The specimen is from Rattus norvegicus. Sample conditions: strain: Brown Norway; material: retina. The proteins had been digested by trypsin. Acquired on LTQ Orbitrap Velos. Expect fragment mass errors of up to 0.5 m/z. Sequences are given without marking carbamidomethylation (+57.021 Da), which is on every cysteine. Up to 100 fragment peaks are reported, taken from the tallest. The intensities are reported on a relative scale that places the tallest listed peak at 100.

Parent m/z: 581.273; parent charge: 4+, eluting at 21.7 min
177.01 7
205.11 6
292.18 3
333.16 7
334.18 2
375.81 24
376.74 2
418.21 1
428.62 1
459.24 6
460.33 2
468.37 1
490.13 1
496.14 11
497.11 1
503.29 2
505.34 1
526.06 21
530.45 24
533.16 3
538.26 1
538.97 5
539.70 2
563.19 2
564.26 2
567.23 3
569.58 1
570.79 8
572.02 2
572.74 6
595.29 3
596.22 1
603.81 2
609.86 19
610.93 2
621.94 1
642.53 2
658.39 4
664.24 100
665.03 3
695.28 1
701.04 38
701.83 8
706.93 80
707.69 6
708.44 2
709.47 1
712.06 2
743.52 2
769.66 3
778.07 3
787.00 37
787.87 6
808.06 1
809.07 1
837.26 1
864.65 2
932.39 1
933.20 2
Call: GFQYVLESDHHSGDYKHFR
Confidence: 99%
Next best: none
Modifications: none; Monoisotopic mass: 2321.0614 Da; Share of listed intensity explained: 70%; Bond coverage: 8 of 18; Protein: Beta-crystallin A4 (Cryba4, P56374); Location: 159-177; Protein's organism: Rattus norvegicus; Order not shown by the fragments: G1-F2, L6-D9, H10-S12, G13-D14, Y15-K16, H17-R19
Annotated peaks:
459.24  y_3
375.81  y_5^2
642.53  y_10^2
609.86  y_15^3
664.24  y_16^3
706.93  y_17^3
205.11  b_2
333.16  b_3
496.14  b_4
595.29  b_5
701.04  b_12^2
787.00  b_14^2
177.01  a_2
460.33  y_3 M+1
497.11  b_4 M+1
596.22  b_5 M+1